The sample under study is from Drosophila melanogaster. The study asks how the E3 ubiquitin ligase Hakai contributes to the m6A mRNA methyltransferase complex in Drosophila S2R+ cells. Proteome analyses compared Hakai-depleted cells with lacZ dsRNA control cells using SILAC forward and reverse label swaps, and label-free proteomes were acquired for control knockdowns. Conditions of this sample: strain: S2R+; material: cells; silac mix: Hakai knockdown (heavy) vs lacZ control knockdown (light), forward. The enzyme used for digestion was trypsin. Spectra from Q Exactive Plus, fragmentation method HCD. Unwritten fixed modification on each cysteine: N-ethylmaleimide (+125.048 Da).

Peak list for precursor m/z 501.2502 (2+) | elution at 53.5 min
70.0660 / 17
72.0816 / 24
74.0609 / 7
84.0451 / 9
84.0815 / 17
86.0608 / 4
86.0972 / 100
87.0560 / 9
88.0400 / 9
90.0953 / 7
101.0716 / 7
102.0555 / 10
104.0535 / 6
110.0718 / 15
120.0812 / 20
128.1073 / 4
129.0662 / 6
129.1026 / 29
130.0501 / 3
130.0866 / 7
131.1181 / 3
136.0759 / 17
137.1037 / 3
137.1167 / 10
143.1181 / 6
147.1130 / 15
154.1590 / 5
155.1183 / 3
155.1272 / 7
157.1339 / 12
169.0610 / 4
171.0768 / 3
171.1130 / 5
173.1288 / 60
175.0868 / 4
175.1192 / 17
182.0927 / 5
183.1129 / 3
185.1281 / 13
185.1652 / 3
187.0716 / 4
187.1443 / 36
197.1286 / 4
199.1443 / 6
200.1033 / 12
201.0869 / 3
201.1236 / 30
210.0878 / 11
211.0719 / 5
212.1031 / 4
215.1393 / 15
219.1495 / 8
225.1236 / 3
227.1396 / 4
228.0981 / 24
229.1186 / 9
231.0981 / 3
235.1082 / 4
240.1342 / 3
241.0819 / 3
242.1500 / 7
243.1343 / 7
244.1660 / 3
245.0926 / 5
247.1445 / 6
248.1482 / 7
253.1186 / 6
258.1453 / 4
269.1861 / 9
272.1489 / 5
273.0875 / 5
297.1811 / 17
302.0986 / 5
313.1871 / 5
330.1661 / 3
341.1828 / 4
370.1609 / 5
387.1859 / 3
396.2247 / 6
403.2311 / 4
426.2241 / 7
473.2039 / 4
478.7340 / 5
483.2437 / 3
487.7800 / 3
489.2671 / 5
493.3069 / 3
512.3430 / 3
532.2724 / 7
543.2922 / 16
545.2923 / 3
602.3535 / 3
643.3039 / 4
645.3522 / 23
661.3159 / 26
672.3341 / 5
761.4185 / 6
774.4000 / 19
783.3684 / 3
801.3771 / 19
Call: [Acetyl]-NALEEVER
Confidence: tentative, 60%
Interpreted peaks:
72.08,V immonium
84.05,E-H2O immonium
86.10,L/I immonium
87.06,N immonium
102.06,E immonium
129.07,a1
175.12,y1
200.10,a2
210.09,b2-H2O
211.07,b2-NH3
228.10,b2
313.19,a3
341.18,b3
403.23,y3
532.27,y4
643.30,y5-H2O
661.32,y5
774.40,y6